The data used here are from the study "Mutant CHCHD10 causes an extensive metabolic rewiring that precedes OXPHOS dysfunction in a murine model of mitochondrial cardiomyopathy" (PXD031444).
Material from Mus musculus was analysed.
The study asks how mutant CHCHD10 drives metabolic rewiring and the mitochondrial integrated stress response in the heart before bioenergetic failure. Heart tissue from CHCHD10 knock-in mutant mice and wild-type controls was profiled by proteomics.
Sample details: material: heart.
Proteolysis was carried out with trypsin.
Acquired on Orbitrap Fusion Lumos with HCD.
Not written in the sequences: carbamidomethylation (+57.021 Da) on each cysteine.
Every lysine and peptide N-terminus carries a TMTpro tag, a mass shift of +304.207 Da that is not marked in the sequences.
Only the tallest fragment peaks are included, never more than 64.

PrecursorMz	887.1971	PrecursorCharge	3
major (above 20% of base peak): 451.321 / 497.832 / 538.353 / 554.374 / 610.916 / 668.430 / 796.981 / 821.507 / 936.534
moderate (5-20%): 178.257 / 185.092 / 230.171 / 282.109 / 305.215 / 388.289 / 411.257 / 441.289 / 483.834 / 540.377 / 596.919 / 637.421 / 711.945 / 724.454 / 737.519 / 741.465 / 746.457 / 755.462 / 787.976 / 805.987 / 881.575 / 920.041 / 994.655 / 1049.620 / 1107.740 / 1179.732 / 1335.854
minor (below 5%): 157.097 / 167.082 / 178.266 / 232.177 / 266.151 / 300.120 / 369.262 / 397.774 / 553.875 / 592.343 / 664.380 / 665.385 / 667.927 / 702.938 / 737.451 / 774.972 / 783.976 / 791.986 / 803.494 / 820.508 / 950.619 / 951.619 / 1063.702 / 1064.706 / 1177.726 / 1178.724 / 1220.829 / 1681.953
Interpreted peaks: 451.321 -> y1, 538.353 -> y2, 637.421 -> y3, 724.454 -> y4, 821.507 -> y5, 411.257 -> y5^2, 936.534 -> y6, 1049.620 -> y7, 737.519 -> b1, 369.262 -> b1^2, 397.774 -> b2^2, 881.575 -> b3, 441.289 -> b3^2, 994.655 -> b4, 497.832 -> b4^2, 1107.740 -> b5, 554.374 -> b5^2, 1220.829 -> b6, 610.916 -> b6^2, 1335.854 -> b7, 668.430 -> b7^2, 711.945 -> b8^2, 755.462 -> b9^2, 805.987 -> b10^2, 920.041 -> b12^2, 803.494 -> y5-18, 702.938 -> b8-18^2, 746.457 -> b9-18^2, 796.981 -> b10-18^2, 157.097 -> internal PS-28, 167.082 -> internal PS-18, 185.092 -> internal PS, 282.109 -> internal DPS-18, 300.120 -> internal DPS, 305.215 -> cleaved tag
Candidate: KGSLLIDSSTIDPSVSK - firm
PTMs: only the fixed ones
Monoisotopic mass: 2658.5625 Da
Explained intensity: 80%
Cleavages seen: 16 of 16
Precursor neutral mass: 2658.569 Da